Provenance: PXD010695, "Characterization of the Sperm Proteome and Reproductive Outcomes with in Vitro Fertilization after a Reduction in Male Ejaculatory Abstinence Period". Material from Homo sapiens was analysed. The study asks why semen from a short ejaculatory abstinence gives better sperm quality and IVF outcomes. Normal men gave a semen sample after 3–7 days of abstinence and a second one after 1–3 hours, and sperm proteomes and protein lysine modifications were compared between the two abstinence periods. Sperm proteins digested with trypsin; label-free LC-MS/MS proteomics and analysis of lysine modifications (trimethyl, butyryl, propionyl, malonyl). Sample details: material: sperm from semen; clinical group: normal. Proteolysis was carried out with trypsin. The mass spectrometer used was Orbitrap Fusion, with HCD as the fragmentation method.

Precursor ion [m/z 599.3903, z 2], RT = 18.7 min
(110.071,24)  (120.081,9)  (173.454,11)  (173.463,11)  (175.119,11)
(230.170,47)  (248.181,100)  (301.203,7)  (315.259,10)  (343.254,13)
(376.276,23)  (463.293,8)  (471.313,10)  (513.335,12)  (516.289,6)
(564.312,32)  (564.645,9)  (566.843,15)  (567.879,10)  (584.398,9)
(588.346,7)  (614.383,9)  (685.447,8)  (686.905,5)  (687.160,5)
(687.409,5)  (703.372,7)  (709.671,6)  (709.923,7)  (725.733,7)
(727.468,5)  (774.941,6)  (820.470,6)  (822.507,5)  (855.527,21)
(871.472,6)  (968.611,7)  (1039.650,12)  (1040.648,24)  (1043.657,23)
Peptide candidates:
#1 (tmt)-IGALTHK(tmt): 99%
Mods: a TMT 6/10/11-plex tag on the N-terminus and a TMT 6/10/11-plex tag on K7; Elemental formula: C49[13C]8H98N12[15N]2O13; Monoisotopic mass: 1196.7647 Da; Precursor error: +1.1 ppm; Matched intensity: 35%; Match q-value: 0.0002; Protein match: Hydroxyacylglutathione hydrolase, mitochondrial (HAGH, Q16775); Location: 130-136; Neutral mass: 1196.766 Da; Order not shown by the fragments: G2-A3
Peak annotations: 110.071 (imm(H)), 230.170 (whole tag), 315.259 (a1), 343.254 (b1), 376.276 (y1), 471.313 (b3), 513.335 (y2), 584.398 (b4), 614.383 (y3), 685.447 (b5), 727.468 (y4), 822.507 (b6), 855.527 (y6)